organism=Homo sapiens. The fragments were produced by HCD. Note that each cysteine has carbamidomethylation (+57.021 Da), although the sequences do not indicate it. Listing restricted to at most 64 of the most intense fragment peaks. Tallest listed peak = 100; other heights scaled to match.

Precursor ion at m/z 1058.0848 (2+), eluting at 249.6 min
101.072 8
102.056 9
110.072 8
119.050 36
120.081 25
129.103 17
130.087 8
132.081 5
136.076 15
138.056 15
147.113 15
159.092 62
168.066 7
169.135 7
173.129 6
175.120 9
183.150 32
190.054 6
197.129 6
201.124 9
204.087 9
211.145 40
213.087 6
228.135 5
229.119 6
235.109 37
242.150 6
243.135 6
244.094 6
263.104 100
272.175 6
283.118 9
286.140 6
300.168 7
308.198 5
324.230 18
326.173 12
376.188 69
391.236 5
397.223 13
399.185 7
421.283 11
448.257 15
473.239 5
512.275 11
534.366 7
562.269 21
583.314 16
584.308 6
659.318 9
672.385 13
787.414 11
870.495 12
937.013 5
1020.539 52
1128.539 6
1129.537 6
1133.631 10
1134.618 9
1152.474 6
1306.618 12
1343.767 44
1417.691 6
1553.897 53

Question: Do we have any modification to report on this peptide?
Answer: Negative.

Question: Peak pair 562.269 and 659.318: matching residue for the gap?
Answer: The separation is 97.049, consistent with proline (P) at residue mass 97.053.

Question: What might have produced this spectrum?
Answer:
#1 DFLWPLPIIPASSISSPFK (0.99)

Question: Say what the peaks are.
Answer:
b2: 263.104
b3: 376.188
Imm-W: 159.092
y15: 1553.897
y10: 1020.539
y13: 1343.767
int(PL): 211.145
a2: 235.109
int(PL-CO): 183.150
Imm-F: 120.081
b4: 562.269
int(LPI): 324.230
y1-H2O: 129.103
y1: 147.113
y13²⁺: 672.385
int(LWP): 397.223
y16²⁺: 870.495
int(PLPI): 421.283
y11: 1133.631
b5: 659.318
int(SI): 201.124
y1-NH3: 130.087
int(PLPII): 534.366
int(SI-CO): 173.129
y3: 391.236
int(PLP): 308.198

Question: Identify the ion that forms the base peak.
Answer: The peak at m/z 263.104 is b2: the first 2 residues (DF), charge 1+.

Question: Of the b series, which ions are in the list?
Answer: b2, b3, b4 and b5.